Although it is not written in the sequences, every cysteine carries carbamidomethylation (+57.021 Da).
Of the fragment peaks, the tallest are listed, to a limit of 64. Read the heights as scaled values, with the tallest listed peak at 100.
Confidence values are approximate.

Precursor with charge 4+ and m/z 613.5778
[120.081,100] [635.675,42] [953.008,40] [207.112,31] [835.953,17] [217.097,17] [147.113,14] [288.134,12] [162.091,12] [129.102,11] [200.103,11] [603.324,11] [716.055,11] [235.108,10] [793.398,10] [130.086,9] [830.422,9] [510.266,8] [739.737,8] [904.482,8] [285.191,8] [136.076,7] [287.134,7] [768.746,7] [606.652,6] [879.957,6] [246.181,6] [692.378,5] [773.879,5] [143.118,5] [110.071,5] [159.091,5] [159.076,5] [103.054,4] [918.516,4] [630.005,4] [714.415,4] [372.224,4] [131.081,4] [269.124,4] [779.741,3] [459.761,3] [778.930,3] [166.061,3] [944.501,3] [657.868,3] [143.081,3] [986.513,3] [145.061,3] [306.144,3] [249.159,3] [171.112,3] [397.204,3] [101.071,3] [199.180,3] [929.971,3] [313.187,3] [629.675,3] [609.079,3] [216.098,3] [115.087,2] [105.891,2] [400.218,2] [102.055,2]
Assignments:
  101.071 Q immonium
  102.055 E immonium
  110.071 H immonium
  115.087 int. AA-CO
  120.081 F immonium
  129.102 y1-H2O
  130.086 y1-NH3
  131.081 int. SA-CO
  143.081 int. AA
  143.118 int. GL-CO
  147.113 y1
  159.076 int. SA
  171.112 int. GL
  200.103 int. AQ
  207.112 a2
  217.097 b2-H2O
  235.108 b2
  246.181 y2
  287.134 int. SAAG
  288.134 b3-H2O
  306.144 b3
  313.187 int. AQI
  603.324 y16+++
  609.079 prec-H2O++++
  635.675 y17+++
  657.868 y12++
  692.378 y19+++
  714.415 y13++
  716.055 y20+++
  739.737 y21+++
  768.746 y22+++
  778.930 y14++
  835.953 y15++
  904.482 y16++
  944.501 y17-NH3++
  953.008 y17++
Match: FSAAGLPHNEIAAQICRQAGLVK
Assignment confidence: 99%
Modifications: only the fixed ones
Elemental formula: C107H175N33O31S
Intensity explained: 77%
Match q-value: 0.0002
Observed mass: 2450.282 Da
Peptide ends: one end was not made by the enzyme
Order not shown by the fragments: G5-L6, A12-L21

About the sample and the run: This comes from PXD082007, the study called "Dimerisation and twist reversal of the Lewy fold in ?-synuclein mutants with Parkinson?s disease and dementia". Taxonomy: Homo sapiens. Recorded for this sample: material: brain; extract: sarkosyl-insoluble fraction; method: label-free LC-MS/MS, Q Exactive Plus. Proteins were cut into peptides with trypsin. Peptides were fragmented with HCD.